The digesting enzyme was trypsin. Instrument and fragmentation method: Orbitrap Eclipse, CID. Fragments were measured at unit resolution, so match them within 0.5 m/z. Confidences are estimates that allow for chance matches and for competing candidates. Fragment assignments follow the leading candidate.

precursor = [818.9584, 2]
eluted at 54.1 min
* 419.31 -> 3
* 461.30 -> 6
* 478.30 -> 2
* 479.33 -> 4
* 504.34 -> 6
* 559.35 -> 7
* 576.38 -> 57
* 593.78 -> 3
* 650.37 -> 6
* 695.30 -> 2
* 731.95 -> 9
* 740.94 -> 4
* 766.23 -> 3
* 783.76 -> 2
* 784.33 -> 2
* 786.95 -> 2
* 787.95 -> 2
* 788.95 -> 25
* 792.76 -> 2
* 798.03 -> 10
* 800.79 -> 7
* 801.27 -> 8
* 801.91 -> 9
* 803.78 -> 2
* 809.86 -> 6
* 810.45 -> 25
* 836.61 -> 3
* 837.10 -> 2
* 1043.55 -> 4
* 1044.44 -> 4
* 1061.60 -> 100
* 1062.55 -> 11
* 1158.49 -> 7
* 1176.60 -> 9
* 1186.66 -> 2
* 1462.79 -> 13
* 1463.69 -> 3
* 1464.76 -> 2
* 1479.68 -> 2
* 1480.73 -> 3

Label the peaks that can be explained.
{"836.61": "y(7)", "1061.60": "y(9) +PQ", "1176.60": "y(10) +D", "461.30": "b(1) +[TMTpro]-R", "576.38": "b(2) +D", "1186.66": "b(8)", "593.78": "b(8)^2", "650.37": "b(9)^2 +L", "1462.79": "b(10) +Y", "731.95": "b(10)^2", "1043.55": "y(9)-H2O", "1158.49": "y(10)-H2O", "559.35": "b(2)-NH3", "784.33": "b(4)-NH3", "809.86": "prec-H2O^2", "1062.55": "y(9) M+1", "1463.69": "b(10) M+1"}

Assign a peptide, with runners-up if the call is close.
[TMTpro]-RDPQASLNLYR (99%)

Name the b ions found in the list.
b1, b2, b8, b9 and b10.

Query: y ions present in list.
y7, y9 and y10.

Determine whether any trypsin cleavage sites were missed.
The number of missed sites is 1: after R1.

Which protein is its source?
Glutamate--tRNA ligase (gltX, A0ABY3WJG5), residues 262 to 272.